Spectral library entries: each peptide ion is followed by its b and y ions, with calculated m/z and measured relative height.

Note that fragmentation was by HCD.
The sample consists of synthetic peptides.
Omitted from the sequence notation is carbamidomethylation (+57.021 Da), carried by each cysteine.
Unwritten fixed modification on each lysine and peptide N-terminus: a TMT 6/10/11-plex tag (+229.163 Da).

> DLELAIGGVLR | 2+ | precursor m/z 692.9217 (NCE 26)
<pre>
175.119 = 1.00 (y1)
288.203 = 0.09 (y2)
345.197 = 0.87 (b1)
444.293 = 0.08 (y4)
458.281 = 0.42 (b2)
501.314 = 0.37 (y5)
587.324 = 0.97 (b3)
614.398 = 0.23 (y6)
685.436 = 0.70 (y7)
700.408 = 0.46 (b4)
771.445 = 0.61 (b5)
798.520 = 0.96 (y8)
884.529 = 0.68 (b6)
927.562 = 0.52 (y9)
941.551 = 0.11 (b7)
998.572 = 0.31 (b8)
1040.646 = 0.81 (y10)
1097.640 = 0.65 (b9)
1210.724 = 0.66 (b10)
</pre>

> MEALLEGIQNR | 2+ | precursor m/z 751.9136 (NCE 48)
<pre>
175.119 = 0.53 (y1)
289.162 = 0.12 (y2)
361.211 = 0.44 (b1)
417.220 = 0.10 (y3)
490.253 = 0.89 (b2)
530.305 = 0.04 (y4)
561.290 = 1.00 (b3)
587.326 = 0.39 (y5)
674.374 = 0.86 (b4)
716.369 = 0.06 (y6)
787.459 = 0.25 (b5)
829.453 = 0.06 (y7)
916.501 = 0.13 (b6)
942.537 = 0.03 (y8)
973.523 = 0.14 (b7)
1013.574 = 0.08 (y9)
1142.616 = 0.03 (y10)
</pre>

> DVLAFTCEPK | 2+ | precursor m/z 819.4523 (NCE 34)
<pre>
345.197 = 0.39 (b1)
376.276 = 0.06 (y1)
444.266 = 0.39 (b2)
473.328 = 1.00 (y2)
557.350 = 0.42 (b3)
602.371 = 0.08 (y3)
628.387 = 0.43 (b4)
762.402 = 0.14 (y4)
775.455 = 0.20 (b5)
863.449 = 0.19 (y5)
876.503 = 0.09 (b6)
1010.518 = 0.16 (y6)
1036.533 = 0.05 (b7)
1081.555 = 0.15 (y7)
1165.576 = 0.16 (b8)
1194.639 = 0.09 (y8)
1293.707 = 0.04 (y9)
</pre>

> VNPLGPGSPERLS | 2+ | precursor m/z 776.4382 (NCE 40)
<pre>
219.134 = 0.02 (y2)
329.239 = 0.76 (b1)
375.235 = 0.25 (y3)
421.722 = 0.01 (y8++)
443.282 = 1.00 (b2)
540.334 = 0.21 (b3)
601.330 = 0.19 (y5)
653.418 = 0.37 (b4)
667.375 = 0.20 (b11++)
688.362 = 0.06 (y6)
710.440 = 0.40 (b5)
723.917 = 0.05 (b12++)
745.384 = 0.05 (y7)
842.437 = 0.28 (y8)
864.514 = 0.09 (b7)
899.458 = 0.45 (y9)
951.546 = 0.22 (b8)
1012.542 = 0.13 (y10)
1109.595 = 0.72 (y11)
1177.641 = 0.06 (b10)
1223.638 = 0.48 (y12)
1333.743 = 0.02 (b11)
</pre>

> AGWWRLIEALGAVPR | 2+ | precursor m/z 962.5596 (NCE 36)
<pre>
175.119 = 0.31 (y1)
272.172 = 0.59 (y2)
301.207 = 0.15 (b1)
358.229 = 0.10 (b2)
371.240 = 0.05 (y3)
442.277 = 0.03 (y4)
499.299 = 0.07 (y5)
544.308 = 0.17 (b3)
556.832 = 0.02 (b7++)
597.870 = 0.03 (y11++)
612.383 = 0.05 (y6)
621.353 = 0.08 (b8++)
656.872 = 0.10 (b9++)
683.420 = 0.42 (y7)
690.909 = 0.07 (y12++)
713.414 = 0.17 (b10++)
730.387 = 0.07 (b4)
741.925 = 0.66 (b11++)
777.443 = 1.00 (b12++)
812.462 = 0.14 (y8)
826.977 = 0.53 (b13++)
875.504 = 0.07 (b14++)
886.489 = 0.08 (b5)
925.547 = 0.07 (y9)
1038.631 = 0.17 (y10)
1112.657 = 0.03 (b7)
1241.699 = 0.14 (b8)
1553.879 = 0.07 (b12)
1652.947 = 0.05 (b13)
1750.000 = 0.03 (b14)
</pre>